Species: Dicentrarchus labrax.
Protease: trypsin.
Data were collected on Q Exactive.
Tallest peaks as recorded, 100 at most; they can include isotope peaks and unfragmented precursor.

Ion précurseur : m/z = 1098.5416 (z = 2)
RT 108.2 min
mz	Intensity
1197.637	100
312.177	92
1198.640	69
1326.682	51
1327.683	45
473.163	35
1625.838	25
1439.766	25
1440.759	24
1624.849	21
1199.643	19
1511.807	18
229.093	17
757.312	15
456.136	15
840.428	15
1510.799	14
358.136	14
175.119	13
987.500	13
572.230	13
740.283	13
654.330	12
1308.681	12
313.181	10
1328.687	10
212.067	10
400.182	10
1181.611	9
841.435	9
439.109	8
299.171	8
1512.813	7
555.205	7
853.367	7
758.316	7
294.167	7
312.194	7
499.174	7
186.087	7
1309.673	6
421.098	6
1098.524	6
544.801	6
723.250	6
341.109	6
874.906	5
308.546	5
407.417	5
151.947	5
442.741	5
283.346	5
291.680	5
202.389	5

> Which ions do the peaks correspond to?
y1 (175.12), y2 (312.18), y5 (654.33), y7 (840.43), y8 (987.50), y10 (1197.64), y11 (1326.68), y12 (1439.77), y13 (1510.80), y14 (1624.85), b2 (229.09), b3 (358.14), b4 (473.16), b5 (572.23), b7 (757.31), y2-18 (294.17), y11-18 (1308.68), b2-17 (212.07), b3-17 (341.11), b4-17 (456.14), b5-17 (555.21), b7-17 (740.28), b8-17 (853.37), int. NA (186.09), int. NAI (299.17), int. DVNA (400.18), y2 iso1 (313.18), b7 iso1 (758.32), y7 iso1 (841.44), y10 iso1 (1198.64), y10 iso2 (1199.64), y11-18 iso1 (1309.67), y11 iso1 (1327.68), y11 iso2 (1328.69), y12 iso1 (1440.76), y13 iso1 (1511.81), y13 iso2 (1512.81), y14 iso1 (1625.84)

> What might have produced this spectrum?
NNEDVNAIEPLFSVNIDHR
Estimated probability: 99%
Runners-up: nothing close

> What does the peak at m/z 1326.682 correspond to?
The peak at m/z 1326.682 is assigned to y11, which represents the last 11 residues (EPLFSVNIDHR), charge 1+.

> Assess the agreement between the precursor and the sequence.
Compared with the calculated m/z (1098.5376), the error amounts to +3.6 ppm.